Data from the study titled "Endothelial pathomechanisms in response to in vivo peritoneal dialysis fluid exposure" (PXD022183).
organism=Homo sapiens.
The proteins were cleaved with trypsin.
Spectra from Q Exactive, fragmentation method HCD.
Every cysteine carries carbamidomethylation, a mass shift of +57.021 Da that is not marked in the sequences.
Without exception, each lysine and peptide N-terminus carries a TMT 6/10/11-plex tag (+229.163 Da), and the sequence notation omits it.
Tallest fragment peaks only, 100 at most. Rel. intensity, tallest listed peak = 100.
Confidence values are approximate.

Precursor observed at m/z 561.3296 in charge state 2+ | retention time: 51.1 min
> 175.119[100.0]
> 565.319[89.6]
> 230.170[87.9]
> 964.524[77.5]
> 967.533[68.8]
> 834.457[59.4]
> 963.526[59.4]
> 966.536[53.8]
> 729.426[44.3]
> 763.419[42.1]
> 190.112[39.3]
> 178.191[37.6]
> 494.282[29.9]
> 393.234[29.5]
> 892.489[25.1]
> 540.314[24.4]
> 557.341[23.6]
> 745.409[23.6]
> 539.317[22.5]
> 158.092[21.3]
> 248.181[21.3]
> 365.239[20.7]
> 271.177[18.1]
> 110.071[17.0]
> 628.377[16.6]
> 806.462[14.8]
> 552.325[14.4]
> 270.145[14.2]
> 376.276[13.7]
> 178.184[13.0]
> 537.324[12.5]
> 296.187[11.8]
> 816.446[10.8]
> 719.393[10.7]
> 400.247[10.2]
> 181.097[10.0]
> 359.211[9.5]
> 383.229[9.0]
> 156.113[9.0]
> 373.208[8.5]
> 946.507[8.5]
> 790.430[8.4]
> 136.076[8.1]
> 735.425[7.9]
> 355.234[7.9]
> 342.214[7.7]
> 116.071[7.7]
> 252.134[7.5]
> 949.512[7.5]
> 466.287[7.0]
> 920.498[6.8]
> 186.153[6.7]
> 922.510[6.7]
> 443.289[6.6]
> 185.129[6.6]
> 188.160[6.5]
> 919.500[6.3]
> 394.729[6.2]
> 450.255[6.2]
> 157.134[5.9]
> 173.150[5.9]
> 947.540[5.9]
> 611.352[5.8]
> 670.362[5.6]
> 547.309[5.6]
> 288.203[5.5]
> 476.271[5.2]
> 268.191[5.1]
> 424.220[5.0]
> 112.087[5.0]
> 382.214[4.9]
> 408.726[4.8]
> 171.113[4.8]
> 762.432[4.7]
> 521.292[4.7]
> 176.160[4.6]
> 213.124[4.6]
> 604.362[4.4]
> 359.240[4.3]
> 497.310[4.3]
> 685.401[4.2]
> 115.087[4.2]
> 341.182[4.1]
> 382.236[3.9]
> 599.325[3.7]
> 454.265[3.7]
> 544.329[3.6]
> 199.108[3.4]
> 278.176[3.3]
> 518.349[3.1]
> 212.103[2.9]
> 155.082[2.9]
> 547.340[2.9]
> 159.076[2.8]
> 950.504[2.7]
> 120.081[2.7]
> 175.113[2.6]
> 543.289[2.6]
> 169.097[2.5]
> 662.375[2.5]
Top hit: YTAPTAIR
Est. probability: 0.99
Molecular formula: C48[13C]4H85N12[15N]O14; Precursor error: +0.3 ppm; Share of listed intensity explained: 54%; Bonds covered: 7 of 7; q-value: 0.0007; Protein match: Acetyl-coenzyme A synthetase, cytoplasmic (ACSS2, Q9NR19); Measured neutral mass: 1120.645 Da; Termini: one end was not made by the enzyme; Stretches of unproven order: none
Assigned peaks: y1 at 175.12 | b3 at 565.32 | cleaved tag at 230.17 | b6 at 834.46 | y7 at 729.43 | b5 at 763.42 | b2 at 494.28 | b1 at 393.23 | y5-NH3 at 540.31 | y5 at 557.34 | b5-H2O at 745.41 | y1-NH3 at 158.09 | a1 at 365.24 | y2-NH3 at 271.18 | y6 at 628.38 | a6 at 806.46 | prec-H2O^2 at 552.33 | TAP internal at 270.15 | a3 at 537.32 | b6-H2O at 816.45 | PT-H2O internal at 181.10 | PTAI internal at 383.23 | Y immonium at 136.08 | a5 at 735.43 | y3-NH3 at 342.21 | TAP-H2O internal at 252.13 | a2 at 466.29 | AI internal at 185.13 | AI-CO internal at 157.13 | b7 at 947.54 | y6-NH3 at 611.35 | b3-H2O at 547.31 | y2 at 288.20 | b2-H2O at 476.27 | R-NH3 immonium at 112.09 | PT-CO internal at 171.11 | y3 at 359.24 | APTA internal at 341.18 | PT internal at 199.11 | AP internal at 169.10 | b4 at 662.38